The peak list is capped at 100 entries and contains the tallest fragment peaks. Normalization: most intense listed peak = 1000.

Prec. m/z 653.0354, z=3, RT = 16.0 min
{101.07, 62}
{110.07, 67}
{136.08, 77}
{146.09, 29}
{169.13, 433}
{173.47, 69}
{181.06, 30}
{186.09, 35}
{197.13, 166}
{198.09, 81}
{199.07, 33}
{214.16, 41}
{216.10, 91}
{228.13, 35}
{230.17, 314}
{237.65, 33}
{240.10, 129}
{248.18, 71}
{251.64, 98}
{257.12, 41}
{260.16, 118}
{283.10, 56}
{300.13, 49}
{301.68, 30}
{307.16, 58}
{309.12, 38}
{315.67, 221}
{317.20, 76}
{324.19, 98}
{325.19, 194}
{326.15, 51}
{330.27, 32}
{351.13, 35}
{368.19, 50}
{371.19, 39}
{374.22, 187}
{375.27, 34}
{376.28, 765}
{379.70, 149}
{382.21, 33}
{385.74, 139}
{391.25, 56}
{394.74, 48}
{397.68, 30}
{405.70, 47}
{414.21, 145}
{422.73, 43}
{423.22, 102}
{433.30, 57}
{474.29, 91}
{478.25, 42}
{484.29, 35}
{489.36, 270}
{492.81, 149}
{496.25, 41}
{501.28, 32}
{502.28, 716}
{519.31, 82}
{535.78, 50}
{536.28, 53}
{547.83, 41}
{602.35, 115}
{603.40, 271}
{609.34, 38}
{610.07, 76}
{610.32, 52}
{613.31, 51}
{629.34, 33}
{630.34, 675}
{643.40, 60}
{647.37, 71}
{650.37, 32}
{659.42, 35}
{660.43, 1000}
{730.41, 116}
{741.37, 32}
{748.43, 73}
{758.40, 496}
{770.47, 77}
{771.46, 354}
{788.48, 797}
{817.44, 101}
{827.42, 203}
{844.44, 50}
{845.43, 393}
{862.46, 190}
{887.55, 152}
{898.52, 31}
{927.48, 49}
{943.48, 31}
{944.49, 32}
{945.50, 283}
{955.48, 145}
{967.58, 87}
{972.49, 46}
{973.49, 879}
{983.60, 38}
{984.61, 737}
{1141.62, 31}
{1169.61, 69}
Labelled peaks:
376.28 → y1
489.36 → y2
603.40 → y3
660.43 → y4
788.48 → y5
394.74 → y5(2+)
887.55 → y6
984.61 → y7
492.81 → y7(2+)
317.20 → b1
374.22 → b2
502.28 → b3
630.34 → b4
758.40 → b5
845.43 → b6
973.49 → b7
1169.61 → b9
643.40 → y4-NH3
771.46 → y5-NH3
967.58 → y7-NH3
484.29 → y7-NH3(2+)
613.31 → b4-NH3
741.37 → b5-NH3
827.42 → b6-H2O
955.48 → b7-H2O
474.29 → a3
602.35 → a4
730.41 → a5
817.44 → a6
945.50 → a7
1141.62 → a9
169.13 → internal PV-CO
186.09 → internal GQ
197.13 → internal PV
198.09 → internal QS-H2O
216.10 → internal QS
228.13 → internal VQ
257.12 → internal QQ
300.13 → internal QGN
325.19 → internal QPV
382.21 → internal PVQG
496.25 → internal PVQGN
609.34 → internal PVQGNI
101.07 → imm Q
230.17 → tag ion
Proposed sequence: [TMT6plex]-SGQQQSQPVQGNIK[TMT6plex] 99%
Modifications: a TMT 6/10/11-plex tag on the N-terminus and a TMT 6/10/11-plex tag on K14 | Molecular formula: C77[13C]8H143N23[15N]2O27 | Precursor error: +2.5 ppm | Bonds covered: 13 of 13 | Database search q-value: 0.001 | Protein match: Amidophosphoribosyltransferase-like protein (CTHT_0065840, G0SGC6) | Position in protein: 437-450 | Species: Chaetomium thermophilum

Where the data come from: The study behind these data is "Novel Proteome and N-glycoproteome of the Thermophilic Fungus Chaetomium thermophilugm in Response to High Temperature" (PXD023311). Sample species: Thermochaetoides thermophila. The sample: strain: CGMCC 3.17990; material: mycelium; medium: CCM medium; time: 3 days growth; temperature: 30, 50 and 55 °C mixed in one TMT set; fraction: 1. Proteins were cut into peptides with trypsin. Measured on Q Exactive Plus (HCD).